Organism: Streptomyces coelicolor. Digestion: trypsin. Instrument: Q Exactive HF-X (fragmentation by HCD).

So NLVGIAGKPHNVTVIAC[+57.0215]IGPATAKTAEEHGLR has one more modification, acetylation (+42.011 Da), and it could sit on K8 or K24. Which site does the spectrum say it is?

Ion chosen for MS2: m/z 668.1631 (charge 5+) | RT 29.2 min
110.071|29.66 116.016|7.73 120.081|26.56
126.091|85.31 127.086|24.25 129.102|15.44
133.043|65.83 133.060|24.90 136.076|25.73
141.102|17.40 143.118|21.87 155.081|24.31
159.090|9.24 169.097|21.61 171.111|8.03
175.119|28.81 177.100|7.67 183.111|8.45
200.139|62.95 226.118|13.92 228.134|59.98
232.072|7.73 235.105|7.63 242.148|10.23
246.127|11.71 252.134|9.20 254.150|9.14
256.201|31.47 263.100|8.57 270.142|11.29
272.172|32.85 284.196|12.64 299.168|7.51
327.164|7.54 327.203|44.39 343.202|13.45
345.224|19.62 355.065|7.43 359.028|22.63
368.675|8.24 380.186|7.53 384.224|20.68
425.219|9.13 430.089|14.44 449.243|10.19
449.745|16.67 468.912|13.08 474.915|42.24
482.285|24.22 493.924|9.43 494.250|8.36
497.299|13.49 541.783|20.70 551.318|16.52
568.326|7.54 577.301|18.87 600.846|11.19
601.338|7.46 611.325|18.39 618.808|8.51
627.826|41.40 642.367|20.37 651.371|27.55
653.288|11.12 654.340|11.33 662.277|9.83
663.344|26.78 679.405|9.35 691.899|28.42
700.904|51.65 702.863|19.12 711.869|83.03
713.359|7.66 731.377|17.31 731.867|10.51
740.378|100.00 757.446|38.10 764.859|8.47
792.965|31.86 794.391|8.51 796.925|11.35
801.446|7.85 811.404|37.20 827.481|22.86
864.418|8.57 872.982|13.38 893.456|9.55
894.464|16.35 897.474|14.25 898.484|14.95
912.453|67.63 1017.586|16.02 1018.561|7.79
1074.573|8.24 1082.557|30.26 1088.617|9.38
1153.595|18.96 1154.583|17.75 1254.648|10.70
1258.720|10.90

The observation of y13+++ at 474.915, b14++ at 700.904 and y13++ at 711.869 is consistent with K24 and inconsistent with K8. The peptide is NLVGIAGKPHNVTVIAC[+57.0215]IGPATAK[+42.0106]TAEEHGLR; the site is K24.

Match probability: 99%
Peak assignments: H immonium at 110.071; K(ac)-NH3 immonium at 126.091; int(GP-CO) at 127.086; C(cam) immonium at 133.043; int(PA-CO) at 141.102; K(ac) immonium at 143.118; int(GP) at 155.081; int(PA) at 169.097; int(GI) at 171.111; y1 at 175.119; a2 at 200.139; int(GPA) at 226.118; b2 at 228.134; int(AK[+42.0106]) at 242.148; int(VIA) at 284.196; int(GPAT) at 327.164; b3 at 327.203; y3 at 345.224; b4 at 384.224; y13+++ at 474.915; y4 at 482.285; y14+++ at 493.924; y9++ at 541.783; y10++ at 577.301; b12++ at 600.846; y5 at 611.325; y11++ at 627.826; b13-H2O++ at 642.367; b13++ at 651.371; y12-H2O++ at 654.340; y12++ at 663.344; b14-H2O++ at 691.899; b14++ at 700.904; y13-H2O++ at 702.863; y13++ at 711.869; y14-H2O++ at 731.377; y14-NH3++ at 731.867; b15++ at 757.446; b16++ at 792.965; y15++ at 796.925; y7 at 811.404; b17++ at 872.982; y8 at 912.453; y9 at 1082.557; y10 at 1153.595; y11 at 1254.648